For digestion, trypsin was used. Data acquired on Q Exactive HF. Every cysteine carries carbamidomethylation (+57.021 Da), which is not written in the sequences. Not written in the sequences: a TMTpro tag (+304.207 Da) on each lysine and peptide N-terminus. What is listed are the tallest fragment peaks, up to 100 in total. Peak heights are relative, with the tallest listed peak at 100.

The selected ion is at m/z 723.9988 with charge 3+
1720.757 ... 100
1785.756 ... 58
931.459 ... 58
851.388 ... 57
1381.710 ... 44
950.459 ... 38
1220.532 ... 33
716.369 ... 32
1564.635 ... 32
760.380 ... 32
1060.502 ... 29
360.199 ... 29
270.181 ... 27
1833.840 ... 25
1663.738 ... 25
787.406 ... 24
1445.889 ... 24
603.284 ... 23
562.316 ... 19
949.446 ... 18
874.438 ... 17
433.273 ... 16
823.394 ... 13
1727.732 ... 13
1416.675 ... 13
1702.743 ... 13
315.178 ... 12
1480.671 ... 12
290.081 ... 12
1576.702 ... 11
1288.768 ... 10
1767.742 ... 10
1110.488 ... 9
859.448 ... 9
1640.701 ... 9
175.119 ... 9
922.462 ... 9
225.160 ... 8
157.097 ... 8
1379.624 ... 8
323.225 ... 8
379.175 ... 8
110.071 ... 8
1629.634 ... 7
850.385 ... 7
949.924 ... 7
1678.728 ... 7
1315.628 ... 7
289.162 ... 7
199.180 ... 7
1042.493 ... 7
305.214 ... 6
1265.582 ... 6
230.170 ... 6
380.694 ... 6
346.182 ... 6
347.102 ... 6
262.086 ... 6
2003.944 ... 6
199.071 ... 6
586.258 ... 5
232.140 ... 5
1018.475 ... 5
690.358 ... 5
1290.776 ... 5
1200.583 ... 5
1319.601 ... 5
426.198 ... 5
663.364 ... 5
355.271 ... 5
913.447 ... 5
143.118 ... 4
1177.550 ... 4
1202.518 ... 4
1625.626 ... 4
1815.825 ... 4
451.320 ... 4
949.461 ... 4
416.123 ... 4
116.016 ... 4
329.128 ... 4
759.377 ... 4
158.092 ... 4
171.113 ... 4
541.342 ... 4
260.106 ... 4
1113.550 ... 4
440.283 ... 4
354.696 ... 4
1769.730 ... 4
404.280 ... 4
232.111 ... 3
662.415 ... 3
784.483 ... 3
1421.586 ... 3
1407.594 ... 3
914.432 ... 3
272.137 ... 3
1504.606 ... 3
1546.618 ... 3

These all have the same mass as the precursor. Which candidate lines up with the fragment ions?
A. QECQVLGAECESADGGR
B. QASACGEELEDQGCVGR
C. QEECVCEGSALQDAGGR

Choice C, QEECVCEGSALQDAGGR.

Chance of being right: 0.99
Fragment matches: 158.092: y1-NH3, 175.119: y1, 232.140: y2, 272.137: y3-NH3, 289.162: y3, 305.214: whole tag, 347.102: internal-CEG, 360.199: y4, 433.273: b1, 562.316: b2, 586.258: y6-NH3, 603.284: y6, 663.364: a3, 716.369: y7, 787.406: y8, 823.394: a4, 851.388: b4, 874.438: y9, 913.447: y10-H2O, 914.432: y10-NH3, 922.462: a5, 931.459: y10, 950.459: b5, 1042.493: y11-H2O, 1060.502: y11, 1110.488: b6, 1202.518: y12-H2O, 1220.532: y12, 1319.601: y13, 1678.728: b12-NH3